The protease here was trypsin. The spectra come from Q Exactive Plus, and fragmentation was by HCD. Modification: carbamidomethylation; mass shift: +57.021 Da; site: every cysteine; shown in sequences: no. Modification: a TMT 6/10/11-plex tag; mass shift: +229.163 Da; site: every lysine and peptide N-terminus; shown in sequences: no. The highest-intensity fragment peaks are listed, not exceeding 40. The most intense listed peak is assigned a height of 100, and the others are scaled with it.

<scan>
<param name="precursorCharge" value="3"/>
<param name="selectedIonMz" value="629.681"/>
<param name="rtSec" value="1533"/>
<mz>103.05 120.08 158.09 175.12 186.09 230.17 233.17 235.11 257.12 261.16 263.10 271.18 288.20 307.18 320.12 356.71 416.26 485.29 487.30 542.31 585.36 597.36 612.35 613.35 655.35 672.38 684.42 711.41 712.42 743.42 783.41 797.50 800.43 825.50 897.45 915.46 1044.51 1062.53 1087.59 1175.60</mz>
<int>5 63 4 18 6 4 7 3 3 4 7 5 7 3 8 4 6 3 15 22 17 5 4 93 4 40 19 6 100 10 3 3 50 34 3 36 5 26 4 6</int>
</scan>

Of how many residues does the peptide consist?
The peptide has 17 residues.

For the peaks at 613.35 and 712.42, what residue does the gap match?
Observed difference: 99.07. Matching residue: valine (V). Residue mass: 99.07.

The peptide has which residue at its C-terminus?
Arginine, i.e. R.

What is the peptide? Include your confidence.
GPTGAVLFDGAGQAQLR (confidence 0.99)

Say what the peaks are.
imm F = 120.08, y1-NH3 = 158.09, y1 = 175.12, int GQ = 186.09, cleaved tag = 230.17, int LF-CO = 233.17, int FD-CO = 235.11, int AGQ = 257.12, int LF = 261.16, int FD = 263.10, y2-NH3 = 271.18, y2 = 288.20, int FDG = 320.12, y3 = 416.26, b3 = 485.29, y4 = 487.30, b4 = 542.31, a5 = 585.36, b5 = 613.35, y6-NH3 = 655.35, y6 = 672.38, a6 = 684.42, b6 = 712.42, y7 = 743.42, y8-NH3 = 783.41, a7 = 797.50, y8 = 800.43, b7 = 825.50, y9-H2O = 897.45, y9 = 915.46, y10 = 1062.53, b9 = 1087.59

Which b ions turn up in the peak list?
b3, b4, b5, b6, b7 and b9.

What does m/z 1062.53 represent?
That's y10 at m/z 1062.53, in other words the last 10 residues (FDGAGQAQLR), charge 1+.

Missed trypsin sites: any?
Missed sites: 0.